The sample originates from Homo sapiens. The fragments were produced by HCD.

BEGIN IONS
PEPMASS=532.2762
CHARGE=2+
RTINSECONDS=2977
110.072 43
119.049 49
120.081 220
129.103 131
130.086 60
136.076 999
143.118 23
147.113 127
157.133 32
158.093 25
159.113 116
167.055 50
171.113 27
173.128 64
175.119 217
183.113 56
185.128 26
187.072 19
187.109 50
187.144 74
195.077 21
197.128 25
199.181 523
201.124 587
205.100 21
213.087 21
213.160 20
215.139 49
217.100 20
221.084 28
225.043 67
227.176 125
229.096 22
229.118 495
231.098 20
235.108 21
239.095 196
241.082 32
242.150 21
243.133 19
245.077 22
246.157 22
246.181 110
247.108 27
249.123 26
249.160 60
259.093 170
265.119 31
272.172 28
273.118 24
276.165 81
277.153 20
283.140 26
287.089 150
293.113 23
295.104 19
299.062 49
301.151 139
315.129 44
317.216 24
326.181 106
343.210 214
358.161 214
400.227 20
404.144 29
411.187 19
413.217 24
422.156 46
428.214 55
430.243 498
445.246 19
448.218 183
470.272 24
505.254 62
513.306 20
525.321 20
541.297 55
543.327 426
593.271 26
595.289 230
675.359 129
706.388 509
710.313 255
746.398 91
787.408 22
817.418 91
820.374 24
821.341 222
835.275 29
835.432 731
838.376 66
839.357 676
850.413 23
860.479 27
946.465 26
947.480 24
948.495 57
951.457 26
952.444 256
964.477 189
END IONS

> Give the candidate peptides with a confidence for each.
VEEYLSPAR [very strong, 99%]

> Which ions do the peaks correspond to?
  136.076 imm. Y
  158.093 y1-NH3
  175.119 y1
  201.124 a2
  229.118 b2
  231.098 internal EE-CO
  241.082 internal EE-H2O
  246.157 y2
  249.160 internal YL-CO
  259.093 internal EE
  265.119 internal EY-CO
  277.153 internal YL
  293.113 internal EY
  326.181 y3-NH3
  343.210 y3
  358.161 b3
  404.144 internal EEY-H2O
  413.217 y4-NH3
  422.156 internal EEY
  430.243 y4
  525.321 y5-H2O
  543.327 y5
  706.388 y6
  817.418 y7-H2O
  835.432 y7
  946.465 y8-H2O
  964.477 y8

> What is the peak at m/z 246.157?
m/z 246.157: y2, the last 2 residues (AR), charge 1+.

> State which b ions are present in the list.
b2 and b3.

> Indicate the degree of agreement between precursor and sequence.
Calculated m/z 532.2746 implies an error of +3.1 ppm.

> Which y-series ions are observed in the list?
y1, y2, y3, y4, y5, y6, y7 and y8.